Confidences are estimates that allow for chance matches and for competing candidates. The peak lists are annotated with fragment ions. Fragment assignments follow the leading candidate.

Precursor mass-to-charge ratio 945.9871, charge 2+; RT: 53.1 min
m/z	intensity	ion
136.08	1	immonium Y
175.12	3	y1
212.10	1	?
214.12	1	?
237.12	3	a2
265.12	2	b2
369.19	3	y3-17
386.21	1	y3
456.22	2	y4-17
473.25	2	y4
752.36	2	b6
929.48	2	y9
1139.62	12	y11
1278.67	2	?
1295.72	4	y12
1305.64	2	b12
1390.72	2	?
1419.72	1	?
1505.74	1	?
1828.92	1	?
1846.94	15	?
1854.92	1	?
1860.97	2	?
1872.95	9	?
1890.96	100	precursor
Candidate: TYTTERPINSAAISPNR - very strong, 99%
Modifications: none
Elemental formula: C80H131N25O28
Monoisotopic mass: 1889.9595 Da
Mass error: +0.1 ppm
Matched intensity: 78%
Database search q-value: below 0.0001
Protein: Eukaryotic translation initiation factor 3 subunit I (A0A3Q0KBV4)
Residues: 226-242
Species: Schistosoma mansoni

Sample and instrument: Source species: Schistosoma mansoni. Peptides were generated by digestion with trypsin.